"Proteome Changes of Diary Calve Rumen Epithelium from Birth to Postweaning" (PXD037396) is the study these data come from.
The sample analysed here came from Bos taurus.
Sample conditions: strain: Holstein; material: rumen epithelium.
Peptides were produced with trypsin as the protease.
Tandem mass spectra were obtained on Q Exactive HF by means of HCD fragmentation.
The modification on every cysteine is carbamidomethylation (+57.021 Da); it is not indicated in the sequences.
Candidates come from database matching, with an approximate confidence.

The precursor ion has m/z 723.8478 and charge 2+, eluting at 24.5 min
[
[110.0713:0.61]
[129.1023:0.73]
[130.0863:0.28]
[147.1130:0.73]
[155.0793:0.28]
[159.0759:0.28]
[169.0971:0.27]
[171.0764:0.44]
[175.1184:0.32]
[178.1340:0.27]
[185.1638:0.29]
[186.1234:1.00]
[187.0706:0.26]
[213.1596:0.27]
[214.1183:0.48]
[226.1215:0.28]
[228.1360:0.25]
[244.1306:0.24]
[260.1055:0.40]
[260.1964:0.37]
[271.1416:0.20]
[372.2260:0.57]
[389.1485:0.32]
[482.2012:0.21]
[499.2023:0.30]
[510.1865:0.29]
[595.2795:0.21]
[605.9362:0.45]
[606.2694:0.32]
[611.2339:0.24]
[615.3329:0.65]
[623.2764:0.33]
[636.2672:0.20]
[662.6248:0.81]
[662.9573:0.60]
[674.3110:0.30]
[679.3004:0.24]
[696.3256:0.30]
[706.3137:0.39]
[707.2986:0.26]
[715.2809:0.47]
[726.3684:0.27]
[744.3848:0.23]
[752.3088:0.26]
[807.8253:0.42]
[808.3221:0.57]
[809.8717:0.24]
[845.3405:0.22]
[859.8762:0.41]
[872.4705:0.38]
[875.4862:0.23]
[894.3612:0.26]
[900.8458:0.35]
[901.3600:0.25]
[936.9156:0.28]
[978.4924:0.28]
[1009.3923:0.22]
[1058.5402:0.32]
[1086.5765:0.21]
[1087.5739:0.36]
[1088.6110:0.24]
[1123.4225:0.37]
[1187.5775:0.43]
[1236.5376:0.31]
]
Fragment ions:
m/z 147.1130: y1 +K
m/z 260.1964: y2 +L
m/z 615.3329: y5 +PEE
m/z 744.3848: y6 +E
m/z 872.4705: y7 +K
m/z 1058.5402: y8 +W
m/z 1187.5775: y9 +E
m/z 674.3110: y10^2+ +C
m/z 260.1055: b2 +VC
m/z 389.1485: b3 +E
m/z 129.1023: y1-H2O
m/z 130.0863: y1-NH3
m/z 726.3684: y6-H2O
Likeliest peptide: VCEWKEPEELK, secure, 99%
Calculated mass: 1445.6861 Da
Matched intensity: 24%
Bond coverage: 8 of 10
From protein: Cysteine sulfinic acid decarboxylase (CSAD, A0AAA9T8U5)
Location: 63-73
Protein's organism: Bos taurus
Precursor neutral mass: 1445.681 Da
Stretches of unproven order: P7-E9